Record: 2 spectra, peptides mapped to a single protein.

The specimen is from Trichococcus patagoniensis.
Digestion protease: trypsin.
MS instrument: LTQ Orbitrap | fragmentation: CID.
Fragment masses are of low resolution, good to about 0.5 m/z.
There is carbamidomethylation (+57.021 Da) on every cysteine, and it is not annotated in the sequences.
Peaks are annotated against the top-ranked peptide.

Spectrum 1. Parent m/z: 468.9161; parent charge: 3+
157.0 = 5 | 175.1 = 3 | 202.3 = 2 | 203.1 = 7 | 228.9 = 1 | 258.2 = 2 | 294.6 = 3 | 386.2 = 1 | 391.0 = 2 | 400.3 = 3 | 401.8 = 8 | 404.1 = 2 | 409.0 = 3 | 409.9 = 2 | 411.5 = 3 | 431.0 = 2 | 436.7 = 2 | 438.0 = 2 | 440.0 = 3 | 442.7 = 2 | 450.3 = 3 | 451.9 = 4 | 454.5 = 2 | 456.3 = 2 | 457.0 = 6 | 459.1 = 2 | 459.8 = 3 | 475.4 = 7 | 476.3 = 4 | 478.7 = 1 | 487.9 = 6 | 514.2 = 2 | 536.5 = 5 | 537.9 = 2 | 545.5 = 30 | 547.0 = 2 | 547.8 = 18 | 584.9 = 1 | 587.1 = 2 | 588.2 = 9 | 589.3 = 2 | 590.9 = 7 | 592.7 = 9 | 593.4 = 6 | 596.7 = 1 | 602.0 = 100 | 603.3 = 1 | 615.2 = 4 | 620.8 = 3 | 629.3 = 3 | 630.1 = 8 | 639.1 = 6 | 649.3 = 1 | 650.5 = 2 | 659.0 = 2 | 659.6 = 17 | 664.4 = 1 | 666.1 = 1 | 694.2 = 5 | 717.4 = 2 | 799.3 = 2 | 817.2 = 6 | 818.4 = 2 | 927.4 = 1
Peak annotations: 602.0 = y10++ | 545.5 = y9++ | 659.6 = y11++ | 592.7 = y10-H2O++ | 588.2 = y5+ | 401.8 = y10+++ | 475.4 = y4+ | 203.1 = b2+ | 487.9 = y8++ | 817.2 = b7+ | 175.1 = a2+ | 404.1 = y3+ | 431.0 = b4+ | 589.3 = y5+ M+1
Interpretation: SDLDRTELAKEK (confidence 99%)

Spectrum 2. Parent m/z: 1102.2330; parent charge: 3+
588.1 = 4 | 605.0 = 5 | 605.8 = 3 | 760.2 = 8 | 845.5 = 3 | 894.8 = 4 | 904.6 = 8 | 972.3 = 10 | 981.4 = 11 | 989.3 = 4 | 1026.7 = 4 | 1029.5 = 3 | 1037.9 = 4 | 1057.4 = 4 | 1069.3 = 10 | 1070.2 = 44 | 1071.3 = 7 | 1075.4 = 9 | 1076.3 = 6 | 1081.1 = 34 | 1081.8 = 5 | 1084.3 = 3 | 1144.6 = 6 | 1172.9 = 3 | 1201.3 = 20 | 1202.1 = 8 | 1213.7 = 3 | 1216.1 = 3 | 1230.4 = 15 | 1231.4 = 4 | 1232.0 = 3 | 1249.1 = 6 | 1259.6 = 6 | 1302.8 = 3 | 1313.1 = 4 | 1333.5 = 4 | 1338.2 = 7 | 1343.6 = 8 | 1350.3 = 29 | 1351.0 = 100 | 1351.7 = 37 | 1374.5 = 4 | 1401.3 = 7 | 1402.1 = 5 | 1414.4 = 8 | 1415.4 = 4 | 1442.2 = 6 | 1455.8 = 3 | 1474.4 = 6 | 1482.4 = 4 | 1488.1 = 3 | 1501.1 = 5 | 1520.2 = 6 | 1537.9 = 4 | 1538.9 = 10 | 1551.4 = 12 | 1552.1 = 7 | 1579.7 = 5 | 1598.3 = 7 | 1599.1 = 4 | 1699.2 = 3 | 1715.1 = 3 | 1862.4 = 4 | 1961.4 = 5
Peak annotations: 1351.0 = y26++ | 1201.3 = b11-NH3+ or y23++ | 1230.4 = y12+ | 1551.4 = b29++ | 981.4 = b18++ | 972.3 = y9+ | 1343.6 = y13+ | 760.2 = y7+ | 1144.6 = y22++ | 1579.7 = b30++ | 605.0 = b5+ | 1037.9 = b19++ | 1333.5 = b12+ | 588.1 = b5-NH3+ | 1231.4 = y12+ M+1 | 989.3 = a9+
Interpretation: TKEM[Oxidation]VPSDISNDEMIALALGNSVIKEGIEGK (confidence 99%)

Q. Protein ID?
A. Leucine--tRNA ligase (leuS, A0A2T5IKM5).

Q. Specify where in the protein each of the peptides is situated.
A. SDLDRTELAKEK (289-300), TKEMVPSDISNDEMIALALGNSVIKEGIEGK (756-786).

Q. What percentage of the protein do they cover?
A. 5% of the sequence (43 out of 804 residues).